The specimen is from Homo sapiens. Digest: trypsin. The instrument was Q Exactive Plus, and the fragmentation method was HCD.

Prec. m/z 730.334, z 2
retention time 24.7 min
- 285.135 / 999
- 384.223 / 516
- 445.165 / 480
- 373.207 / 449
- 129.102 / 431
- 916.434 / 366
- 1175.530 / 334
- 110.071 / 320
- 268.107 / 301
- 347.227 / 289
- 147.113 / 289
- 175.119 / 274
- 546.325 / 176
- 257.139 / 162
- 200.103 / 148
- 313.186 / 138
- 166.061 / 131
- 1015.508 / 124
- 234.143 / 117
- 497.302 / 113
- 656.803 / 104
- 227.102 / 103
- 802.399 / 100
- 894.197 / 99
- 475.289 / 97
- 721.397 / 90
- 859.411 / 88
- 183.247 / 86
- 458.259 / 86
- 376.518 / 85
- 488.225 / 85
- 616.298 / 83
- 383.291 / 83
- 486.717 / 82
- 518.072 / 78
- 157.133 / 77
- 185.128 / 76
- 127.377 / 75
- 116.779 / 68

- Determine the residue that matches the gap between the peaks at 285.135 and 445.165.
  The peaks are 160.030 apart, matching cysteine (C) with carbamidomethylation with residue mass 160.031.

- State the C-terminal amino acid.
  K = lysine.

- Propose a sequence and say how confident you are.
  FHC[Carbamidomethyl]VGGSVQDPEK
How sure: confident, 99%

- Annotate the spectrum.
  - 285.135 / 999 b2
- 384.223 / 516 ?
- 445.165 / 480 b3
- 373.207 / 449 y3
- 129.102 / 431 y1-H2O
- 916.434 / 366 y9
- 1175.530 / 334 y11
- 110.071 / 320 H immonium
- 268.107 / 301 ?
- 347.227 / 289 ?
- 147.113 / 289 y1
- 175.119 / 274 ?
- 546.325 / 176 ?
- 257.139 / 162 a2
- 200.103 / 148 ?
- 313.186 / 138 ?
- 166.061 / 131 ?
- 1015.508 / 124 y10
- 234.143 / 117 ?
- 497.302 / 113 ?
- 656.803 / 104 y12^2+
- 227.102 / 103 internal PE
- 802.399 / 100 y7
- 894.197 / 99 ?
- 475.289 / 97 ?
- 721.397 / 90 ?
- 859.411 / 88 y8
- 183.247 / 86 ?
- 458.259 / 86 ?
- 376.518 / 85 ?
- 488.225 / 85 ?
- 616.298 / 83 y5
- 383.291 / 83 ?
- 486.717 / 82 b9^2+
- 518.072 / 78 ?
- 157.133 / 77 ?
- 185.128 / 76 ?
- 127.377 / 75 ?
- 116.779 / 68 ?